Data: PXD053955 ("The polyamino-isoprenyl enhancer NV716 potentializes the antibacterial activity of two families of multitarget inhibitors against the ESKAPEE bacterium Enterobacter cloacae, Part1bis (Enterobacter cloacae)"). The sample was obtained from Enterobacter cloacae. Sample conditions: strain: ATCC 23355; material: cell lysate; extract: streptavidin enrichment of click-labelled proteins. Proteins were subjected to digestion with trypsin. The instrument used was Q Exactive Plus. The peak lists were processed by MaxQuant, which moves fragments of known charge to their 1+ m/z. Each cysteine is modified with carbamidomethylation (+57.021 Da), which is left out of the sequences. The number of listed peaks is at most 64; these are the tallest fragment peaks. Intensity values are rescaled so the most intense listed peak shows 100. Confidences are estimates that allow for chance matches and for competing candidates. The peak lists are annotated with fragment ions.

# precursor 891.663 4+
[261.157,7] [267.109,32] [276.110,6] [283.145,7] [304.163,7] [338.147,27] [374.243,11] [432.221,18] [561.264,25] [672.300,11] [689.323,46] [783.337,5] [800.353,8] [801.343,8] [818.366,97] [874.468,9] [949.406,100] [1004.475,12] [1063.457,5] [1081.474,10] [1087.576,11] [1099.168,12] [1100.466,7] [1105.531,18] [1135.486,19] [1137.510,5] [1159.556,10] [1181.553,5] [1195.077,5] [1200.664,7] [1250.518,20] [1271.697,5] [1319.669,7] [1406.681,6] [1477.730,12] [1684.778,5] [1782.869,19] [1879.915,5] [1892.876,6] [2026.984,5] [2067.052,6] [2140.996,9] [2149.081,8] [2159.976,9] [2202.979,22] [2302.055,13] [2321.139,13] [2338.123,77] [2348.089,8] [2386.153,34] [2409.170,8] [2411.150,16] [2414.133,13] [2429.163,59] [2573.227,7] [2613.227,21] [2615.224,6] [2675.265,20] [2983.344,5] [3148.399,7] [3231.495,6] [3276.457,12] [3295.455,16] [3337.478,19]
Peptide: unknown
Observed mass: 3562.623 Da